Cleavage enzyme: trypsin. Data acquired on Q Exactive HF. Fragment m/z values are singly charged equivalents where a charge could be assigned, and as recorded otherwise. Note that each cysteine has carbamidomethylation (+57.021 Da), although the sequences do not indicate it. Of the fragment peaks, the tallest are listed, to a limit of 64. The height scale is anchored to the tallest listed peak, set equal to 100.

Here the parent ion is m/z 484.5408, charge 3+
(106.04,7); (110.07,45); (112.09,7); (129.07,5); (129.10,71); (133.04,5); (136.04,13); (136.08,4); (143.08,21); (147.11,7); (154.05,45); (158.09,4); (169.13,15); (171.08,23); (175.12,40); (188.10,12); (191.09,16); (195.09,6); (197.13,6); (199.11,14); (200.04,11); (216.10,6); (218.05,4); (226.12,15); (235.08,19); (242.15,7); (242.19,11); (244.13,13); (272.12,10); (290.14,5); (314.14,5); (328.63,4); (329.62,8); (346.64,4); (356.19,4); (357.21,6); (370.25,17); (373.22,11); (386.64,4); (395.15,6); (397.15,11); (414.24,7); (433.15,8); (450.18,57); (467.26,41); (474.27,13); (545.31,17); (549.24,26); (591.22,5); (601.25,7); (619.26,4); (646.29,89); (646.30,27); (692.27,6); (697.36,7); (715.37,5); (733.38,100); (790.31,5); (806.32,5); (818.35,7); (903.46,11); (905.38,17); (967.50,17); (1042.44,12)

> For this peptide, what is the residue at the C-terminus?
R = arginine.

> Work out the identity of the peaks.
Imm-H 110.07 | Imm-R-NH3 112.09 | Imm-C(cam) 133.04 | y1-NH3 158.09 | y1 175.12 | a2 188.10 | b2 216.10 | y2 290.14 | b8-NH3 2+ 395.15 | int HSGD 397.15 | y3-NH3 433.15 | y3 450.18 | y4 549.24 | y5 646.30 | b8 806.32 | y7 818.35 | y8 905.38 | y9 1042.44

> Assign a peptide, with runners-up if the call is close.
1. NTGHHSGDPVCDR 0.99

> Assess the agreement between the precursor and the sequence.
The deviation from the calculated m/z of 484.5409 is -0.1 ppm.

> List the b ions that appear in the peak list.
b2 and b8.

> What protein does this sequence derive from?
Acyl-[acyl-carrier-protein] desaturase desA1 (desA2, A0ABY3Z7P8), residues 182 to 194.

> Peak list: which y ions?
y1, y2, y3, y4, y5, y7, y8 and y9.